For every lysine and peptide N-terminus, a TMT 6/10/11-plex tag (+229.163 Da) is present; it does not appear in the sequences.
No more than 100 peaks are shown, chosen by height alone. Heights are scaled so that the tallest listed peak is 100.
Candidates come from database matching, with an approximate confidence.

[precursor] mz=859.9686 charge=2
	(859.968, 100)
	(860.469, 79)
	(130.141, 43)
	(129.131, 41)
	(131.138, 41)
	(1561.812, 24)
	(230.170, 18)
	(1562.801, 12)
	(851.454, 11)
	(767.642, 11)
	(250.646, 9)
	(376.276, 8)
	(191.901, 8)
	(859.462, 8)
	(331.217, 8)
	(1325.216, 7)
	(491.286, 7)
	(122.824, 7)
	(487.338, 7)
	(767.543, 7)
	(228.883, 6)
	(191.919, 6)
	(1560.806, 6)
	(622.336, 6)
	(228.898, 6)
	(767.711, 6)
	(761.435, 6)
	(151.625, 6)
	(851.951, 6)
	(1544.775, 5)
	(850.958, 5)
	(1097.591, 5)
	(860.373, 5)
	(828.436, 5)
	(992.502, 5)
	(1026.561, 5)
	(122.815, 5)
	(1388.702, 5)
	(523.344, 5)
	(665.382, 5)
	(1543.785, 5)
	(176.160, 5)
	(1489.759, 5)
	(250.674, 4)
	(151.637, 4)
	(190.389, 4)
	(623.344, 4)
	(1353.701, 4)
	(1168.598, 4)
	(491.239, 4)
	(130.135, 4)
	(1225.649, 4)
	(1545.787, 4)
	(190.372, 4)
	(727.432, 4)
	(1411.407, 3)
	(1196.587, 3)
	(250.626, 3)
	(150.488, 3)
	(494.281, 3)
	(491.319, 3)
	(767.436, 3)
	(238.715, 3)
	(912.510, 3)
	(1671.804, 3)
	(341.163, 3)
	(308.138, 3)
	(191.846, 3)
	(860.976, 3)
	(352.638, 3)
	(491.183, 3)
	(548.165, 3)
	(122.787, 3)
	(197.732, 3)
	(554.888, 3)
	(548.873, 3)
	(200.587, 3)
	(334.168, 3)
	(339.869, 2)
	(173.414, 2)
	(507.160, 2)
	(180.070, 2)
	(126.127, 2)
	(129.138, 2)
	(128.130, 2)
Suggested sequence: TYQANGQGFFK - secure, 99%
Modified residues: only the fixed ones
Elemental formula: C74[13C]8H121N17[15N]2O21
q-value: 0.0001
Precursor neutral mass: 1717.923 Da
Annotated peaks:
y1 376.276
y2 523.344
y4 727.432
y6 912.510
y7 1026.561
y8 1097.591
y9 1225.649
y10 1388.702
b1 331.217
b2 494.281
b3 622.336
b7 992.502
b9 1196.587
a9 1168.598
prec-H2O++ 850.958
prec-NH3++ 851.454
prec++ 859.968
cleaved tag 230.170
reporter 126.127
reporter 128.130
reporter 129.131
reporter 129.138
reporter 130.135
reporter 130.141
reporter 131.138
b3 M+1 623.344
prec-NH3++ M+1 851.951
prec++ M+1 860.469
prec++ M+2 860.976

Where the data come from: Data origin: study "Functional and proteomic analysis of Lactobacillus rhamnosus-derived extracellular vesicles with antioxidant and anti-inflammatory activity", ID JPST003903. The sample originates from Lacticaseibacillus rhamnosus. Vesicles lysed in 8 M urea, reduced with DTT, alkylated with iodoacetamide, trypsin digested, C18 desalted, TMT 6-plex labelled and pooled; nano-LC on PepMap C18 50 cm, 180 min gradient, Orbitrap Exploris 480. The sample: strain: BS-Pro-8 (KCTC 15876BP); material: bacterial vesicles (extracellular vesicles and cell-derived vesicles, pooled); method: TMT 6-plex, nano-LC C18, Orbitrap Exploris 480; tmt channels: extracellular vesicles and cell-derived vesicles. The digestion used trypsin. The data were collected using HCD fragmentation.